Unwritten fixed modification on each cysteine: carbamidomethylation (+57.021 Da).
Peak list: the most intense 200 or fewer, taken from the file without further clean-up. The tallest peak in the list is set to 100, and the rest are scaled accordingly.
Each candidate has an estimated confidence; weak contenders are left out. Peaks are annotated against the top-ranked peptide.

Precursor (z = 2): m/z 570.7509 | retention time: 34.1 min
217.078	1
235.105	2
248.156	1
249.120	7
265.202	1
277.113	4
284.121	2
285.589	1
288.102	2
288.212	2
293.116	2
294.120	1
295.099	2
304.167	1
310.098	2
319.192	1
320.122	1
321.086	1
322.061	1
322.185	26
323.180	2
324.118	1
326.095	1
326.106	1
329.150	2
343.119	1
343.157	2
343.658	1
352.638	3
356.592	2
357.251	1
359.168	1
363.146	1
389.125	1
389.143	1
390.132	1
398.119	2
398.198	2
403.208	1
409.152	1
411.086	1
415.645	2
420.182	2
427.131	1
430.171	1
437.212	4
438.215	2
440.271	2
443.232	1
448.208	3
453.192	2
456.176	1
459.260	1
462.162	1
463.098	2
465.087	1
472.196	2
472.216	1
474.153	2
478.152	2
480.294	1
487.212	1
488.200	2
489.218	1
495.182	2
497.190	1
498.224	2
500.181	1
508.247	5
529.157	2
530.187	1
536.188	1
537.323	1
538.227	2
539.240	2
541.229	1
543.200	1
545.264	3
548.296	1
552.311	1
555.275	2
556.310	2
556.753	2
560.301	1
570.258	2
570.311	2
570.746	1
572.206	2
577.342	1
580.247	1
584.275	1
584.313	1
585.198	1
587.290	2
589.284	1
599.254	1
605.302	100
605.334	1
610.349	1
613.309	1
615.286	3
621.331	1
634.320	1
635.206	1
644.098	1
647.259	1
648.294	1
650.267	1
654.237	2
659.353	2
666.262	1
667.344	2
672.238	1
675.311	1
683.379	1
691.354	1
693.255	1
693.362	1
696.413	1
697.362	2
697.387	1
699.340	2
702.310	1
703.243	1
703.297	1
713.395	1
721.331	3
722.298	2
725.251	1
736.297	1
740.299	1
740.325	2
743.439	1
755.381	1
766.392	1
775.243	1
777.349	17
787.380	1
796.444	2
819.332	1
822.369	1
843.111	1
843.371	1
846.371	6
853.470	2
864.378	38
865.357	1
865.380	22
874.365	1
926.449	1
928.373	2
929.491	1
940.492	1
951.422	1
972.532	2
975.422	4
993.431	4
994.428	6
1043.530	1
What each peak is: 605.302 y(5), 864.378 y(8), 322.185 y(2), 865.380 y(8) M+1, 777.349 y(7), 249.120 a(2), 846.371 y(8)-H2O, 508.247 y(4), 993.431 y(9), 277.113 b(2), 437.212 y(3), 975.422 y(9)-H2O, 420.182 y(3)-NH3, 438.215 y(3) M+1, 587.290 y(5)-H2O, 284.121 int DPA, 570.746 parent++, 702.310 y(6)-H2O, 703.297 y(6)-NH3, 536.188 b(5)
Likeliest peptide: FESGDPADFR
Posterior probability: 99%
Modifications: none | Formula: C50H69N13O18 | Calculated monoisotopic mass: 1139.4884 Da | Precursor mass error: -1.0 ppm | Intensity explained: 55% | Measured neutral mass: 1139.487 Da | Order taken from the database: G4-D5, F9-R10

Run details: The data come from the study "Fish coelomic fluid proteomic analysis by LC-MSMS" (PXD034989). The protease here was trypsin. MS/MS acquired on timsTOF Pro.